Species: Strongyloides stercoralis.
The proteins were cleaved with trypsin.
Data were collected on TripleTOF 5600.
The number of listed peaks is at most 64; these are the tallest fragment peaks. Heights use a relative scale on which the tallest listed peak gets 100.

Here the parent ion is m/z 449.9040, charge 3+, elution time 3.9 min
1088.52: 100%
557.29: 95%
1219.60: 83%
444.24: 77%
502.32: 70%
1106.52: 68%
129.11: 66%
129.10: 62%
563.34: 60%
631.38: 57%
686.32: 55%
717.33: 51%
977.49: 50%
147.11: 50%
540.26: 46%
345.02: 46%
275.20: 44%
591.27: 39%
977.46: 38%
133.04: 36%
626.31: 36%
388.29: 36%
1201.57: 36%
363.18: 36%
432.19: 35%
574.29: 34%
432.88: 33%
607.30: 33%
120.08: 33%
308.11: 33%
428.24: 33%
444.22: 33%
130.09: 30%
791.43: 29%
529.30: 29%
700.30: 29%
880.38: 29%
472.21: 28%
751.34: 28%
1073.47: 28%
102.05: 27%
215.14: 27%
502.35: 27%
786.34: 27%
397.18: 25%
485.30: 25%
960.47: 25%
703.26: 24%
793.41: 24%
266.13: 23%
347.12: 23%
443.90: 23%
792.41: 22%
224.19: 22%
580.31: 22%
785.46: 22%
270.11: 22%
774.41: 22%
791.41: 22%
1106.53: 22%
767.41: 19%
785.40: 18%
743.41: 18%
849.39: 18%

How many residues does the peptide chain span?
The peptide is 11 residues long.

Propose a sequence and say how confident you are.
1) KIEGEC[+57.0215]ENLKK (confidence 99%)

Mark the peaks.
immonium E = 102.05, y1-NH3 = 130.09, immonium C(cam) = 133.04, y1 = 147.11, y3 = 388.29, p-H2O+++ = 443.90, p-NH3+++ = 444.24, a5 = 529.30, b5-NH3 = 540.26, b5 = 557.29, y5 = 631.38, b6-NH3 = 700.30, b6 = 717.33, y6 = 791.41, y8 = 977.46, y9-H2O = 1088.52, y9 = 1106.52, b10 = 1201.57, y10 = 1219.60

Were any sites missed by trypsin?
2: after K1 and K10.

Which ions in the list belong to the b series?
b5, b6 and b10.

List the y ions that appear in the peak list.
y1, y3, y5, y6, y8, y9 and y10.